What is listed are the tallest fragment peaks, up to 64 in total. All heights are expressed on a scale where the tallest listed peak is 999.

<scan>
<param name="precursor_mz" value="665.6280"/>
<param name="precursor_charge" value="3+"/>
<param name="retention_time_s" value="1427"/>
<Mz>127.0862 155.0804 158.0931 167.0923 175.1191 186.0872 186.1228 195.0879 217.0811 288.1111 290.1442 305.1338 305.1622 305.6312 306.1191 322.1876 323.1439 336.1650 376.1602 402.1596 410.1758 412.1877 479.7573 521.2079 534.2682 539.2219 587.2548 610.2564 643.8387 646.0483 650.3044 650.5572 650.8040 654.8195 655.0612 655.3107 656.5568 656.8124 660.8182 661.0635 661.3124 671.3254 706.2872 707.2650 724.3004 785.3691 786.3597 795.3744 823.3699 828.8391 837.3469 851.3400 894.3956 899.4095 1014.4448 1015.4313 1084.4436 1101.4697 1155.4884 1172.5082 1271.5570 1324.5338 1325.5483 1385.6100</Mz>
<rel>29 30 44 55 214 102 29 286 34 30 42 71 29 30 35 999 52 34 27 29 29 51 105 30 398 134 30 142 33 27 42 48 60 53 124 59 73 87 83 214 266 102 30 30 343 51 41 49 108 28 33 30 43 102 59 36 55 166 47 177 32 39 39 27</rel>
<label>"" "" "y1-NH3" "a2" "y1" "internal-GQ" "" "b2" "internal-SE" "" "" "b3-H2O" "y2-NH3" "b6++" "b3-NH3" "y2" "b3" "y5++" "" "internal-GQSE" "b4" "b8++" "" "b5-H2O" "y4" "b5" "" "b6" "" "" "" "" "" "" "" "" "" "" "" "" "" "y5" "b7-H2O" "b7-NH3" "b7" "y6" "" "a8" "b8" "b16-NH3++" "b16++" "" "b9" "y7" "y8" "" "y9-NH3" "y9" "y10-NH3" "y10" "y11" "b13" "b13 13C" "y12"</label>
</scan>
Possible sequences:
#1 HGQSEANVASDNNHPDFR, near certain, 99%
Modified residues: none
Error: -0.3 ppm
Explained intensity: 73%
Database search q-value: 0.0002
Source protein: Phosphoglycerate mutase (PTSG_05999, F2UDE0)
Organism: Salpingoeca rosetta
Stretches of unproven order: H1-G2, P15-D16

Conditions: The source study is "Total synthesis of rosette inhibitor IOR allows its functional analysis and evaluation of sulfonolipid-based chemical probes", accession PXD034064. Cleavage enzyme: trypsin.